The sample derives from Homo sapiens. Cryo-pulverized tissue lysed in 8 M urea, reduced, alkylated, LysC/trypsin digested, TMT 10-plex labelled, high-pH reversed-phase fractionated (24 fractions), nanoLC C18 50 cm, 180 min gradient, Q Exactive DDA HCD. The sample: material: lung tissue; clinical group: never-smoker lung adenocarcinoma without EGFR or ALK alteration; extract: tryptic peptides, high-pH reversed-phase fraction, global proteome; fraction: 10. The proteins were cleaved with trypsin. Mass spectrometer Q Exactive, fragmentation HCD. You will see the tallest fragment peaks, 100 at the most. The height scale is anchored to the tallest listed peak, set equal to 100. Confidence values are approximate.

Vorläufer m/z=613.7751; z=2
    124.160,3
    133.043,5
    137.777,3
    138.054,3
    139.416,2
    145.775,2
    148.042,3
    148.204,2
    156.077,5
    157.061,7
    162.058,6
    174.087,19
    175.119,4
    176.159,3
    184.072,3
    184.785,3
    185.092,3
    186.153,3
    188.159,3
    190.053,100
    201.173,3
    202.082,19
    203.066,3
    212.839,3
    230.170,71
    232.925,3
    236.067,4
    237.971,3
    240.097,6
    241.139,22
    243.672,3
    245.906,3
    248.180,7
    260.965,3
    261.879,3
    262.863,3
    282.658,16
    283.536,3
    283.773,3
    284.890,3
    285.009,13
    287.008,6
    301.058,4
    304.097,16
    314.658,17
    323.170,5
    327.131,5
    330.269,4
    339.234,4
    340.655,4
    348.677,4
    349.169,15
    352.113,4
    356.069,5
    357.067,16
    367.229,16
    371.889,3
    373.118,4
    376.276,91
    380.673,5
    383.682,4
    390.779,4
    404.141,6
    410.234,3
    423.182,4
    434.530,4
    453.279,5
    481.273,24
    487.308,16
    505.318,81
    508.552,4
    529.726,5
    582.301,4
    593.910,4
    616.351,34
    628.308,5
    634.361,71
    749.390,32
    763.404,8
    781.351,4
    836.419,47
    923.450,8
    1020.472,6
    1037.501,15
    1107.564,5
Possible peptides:
#1 (+42.01)-M(+15.99)NSSDEEK(+229.16) | 0.99
Calculated mass: 1225.5335 Da; Precursor error: +1.7 ppm; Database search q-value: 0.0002; Protein: Shootin-1 (SHTN1, A0MZ66); Protein positions: 1-8; Residues whose order the peaks leave open: none
Fragment matches:
m/z 376.276: y1
m/z 505.318: y2
m/z 634.361: y3
m/z 749.390: y4
m/z 836.419: y5
m/z 923.450: y6
m/z 1037.501: y7
m/z 190.053: b1
m/z 304.097: b2
m/z 487.308: y2-H2O
m/z 616.351: y3-H2O
m/z 1020.472: y7-NH3
m/z 240.097: b2-CH4SO
m/z 327.131: b3-CH4SO
m/z 373.118: b3-H2O
m/z 162.058: a1
m/z 174.087: int. NS-CO
m/z 184.072: int. NS-H2O
m/z 202.082: int. NS
m/z 203.066: int. SD
m/z 404.141: int. NSSD
m/z 230.170: intact tag